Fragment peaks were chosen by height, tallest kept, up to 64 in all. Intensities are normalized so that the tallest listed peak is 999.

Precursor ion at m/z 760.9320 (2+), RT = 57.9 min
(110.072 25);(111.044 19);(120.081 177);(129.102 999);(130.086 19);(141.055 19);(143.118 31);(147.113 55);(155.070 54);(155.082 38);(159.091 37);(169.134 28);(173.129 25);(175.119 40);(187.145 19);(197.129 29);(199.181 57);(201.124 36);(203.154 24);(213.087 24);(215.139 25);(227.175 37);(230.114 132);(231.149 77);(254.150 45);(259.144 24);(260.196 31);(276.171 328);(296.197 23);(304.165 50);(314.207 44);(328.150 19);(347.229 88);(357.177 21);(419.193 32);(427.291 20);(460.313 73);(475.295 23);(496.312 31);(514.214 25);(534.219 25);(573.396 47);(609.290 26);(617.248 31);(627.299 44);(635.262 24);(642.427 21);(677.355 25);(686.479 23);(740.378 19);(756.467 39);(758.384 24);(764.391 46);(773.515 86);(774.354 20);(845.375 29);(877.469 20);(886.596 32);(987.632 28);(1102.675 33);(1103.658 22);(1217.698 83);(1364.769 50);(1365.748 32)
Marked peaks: 147.113: y1, 260.196: y2, 347.229: y3, 460.313: y4, 573.396: y5, 686.479: y6, 773.515: y7, 886.596: y8, 1102.675: y10, 1217.698: y11, 1364.769: y12, 304.165: b2, 419.193: b3, 534.219: b4, 635.262: b5, 130.086: y1-NH3, 129.102: a1, 276.171: a2, 173.129: internal IS-CO, 187.145: internal TI-CO, 197.129: internal TI-H2O, 199.181: internal LL-CO, 201.124: internal IS, 215.139: internal TI, 227.175: internal LL, 296.197: internal ISL-H2O, 314.207: internal ISL, 427.291: internal ISLL, 120.081: Imm-F
Peptide: (cam)-VFDDTISLLLSIK 90%
Mods: carbamidomethylation on the N-terminus
Calculated mass: 1519.8498 Da
Mass error: -0.2 ppm
Bonds covered: 12 of 12
Order not shown by the fragments: none

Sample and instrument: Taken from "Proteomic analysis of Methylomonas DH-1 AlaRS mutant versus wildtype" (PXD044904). Sample organism: Methylomonas sp. Conditions of this sample: strain: DH-1; material: cells; medium: nitrate mineral salts medium with 20% methane. The digestion used trypsin. Which instrument and fragmentation? Q Exactive Plus and HCD.